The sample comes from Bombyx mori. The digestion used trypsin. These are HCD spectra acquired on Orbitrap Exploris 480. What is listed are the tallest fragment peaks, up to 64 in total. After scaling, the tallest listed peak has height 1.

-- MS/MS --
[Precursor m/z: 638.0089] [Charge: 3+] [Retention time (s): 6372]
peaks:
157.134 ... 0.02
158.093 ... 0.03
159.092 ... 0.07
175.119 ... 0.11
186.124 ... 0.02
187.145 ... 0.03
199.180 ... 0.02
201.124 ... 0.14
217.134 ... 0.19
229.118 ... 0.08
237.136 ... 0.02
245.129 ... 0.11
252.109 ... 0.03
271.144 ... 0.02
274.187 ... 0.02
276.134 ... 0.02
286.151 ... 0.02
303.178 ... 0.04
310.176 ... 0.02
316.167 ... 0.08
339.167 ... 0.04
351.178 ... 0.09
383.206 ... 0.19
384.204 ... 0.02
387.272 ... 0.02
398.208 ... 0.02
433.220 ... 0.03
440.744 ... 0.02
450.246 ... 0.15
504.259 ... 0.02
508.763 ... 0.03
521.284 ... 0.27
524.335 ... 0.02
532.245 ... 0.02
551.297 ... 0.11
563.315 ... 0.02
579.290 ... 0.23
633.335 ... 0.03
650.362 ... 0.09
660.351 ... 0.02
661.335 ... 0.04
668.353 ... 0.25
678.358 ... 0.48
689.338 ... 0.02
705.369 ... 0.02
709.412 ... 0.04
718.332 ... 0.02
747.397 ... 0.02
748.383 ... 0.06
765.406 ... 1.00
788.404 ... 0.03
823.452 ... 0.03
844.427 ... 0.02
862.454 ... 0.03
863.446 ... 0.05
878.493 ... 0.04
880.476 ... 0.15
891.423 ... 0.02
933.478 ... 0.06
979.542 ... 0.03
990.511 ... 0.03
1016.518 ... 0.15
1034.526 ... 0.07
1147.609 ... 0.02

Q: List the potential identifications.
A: DLVNHVPSATLPFAFGAR [0.99]

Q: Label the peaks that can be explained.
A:
175.119 → y1 +R
303.178 → y3 +GA
450.246 → y4 +F
521.284 → y5 +A
668.353 → y6 +F
765.406 → y7 +P
383.206 → y7²⁺
878.493 → y8 +L
979.542 → y9 +T
229.118 → b2 +DL
579.290 → b5 +VNH
678.358 → b6 +V
933.478 → b9 +PSA
1034.526 → b10 +T
1147.609 → b11 +L
158.093 → y1-NH3
286.151 → y3-NH3
433.220 → y4-NH3
504.259 → y5-NH3
748.383 → y7-NH3
310.176 → b3-H2O
660.351 → b6-H2O
661.335 → b6-NH3
844.427 → b8-H2O
1016.518 → b10-H2O
508.763 → b10-H2O²⁺
201.124 → a2
551.297 → a5
650.362 → a6
217.134 → internal PF-CO
237.136 → internal HV
245.129 → internal PF
252.109 → internal NH
276.134 → internal AFG
316.167 → internal PFA
351.178 → internal VNH

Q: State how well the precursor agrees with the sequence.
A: From the calculated m/z, 638.0074, an error of +2.4 ppm follows.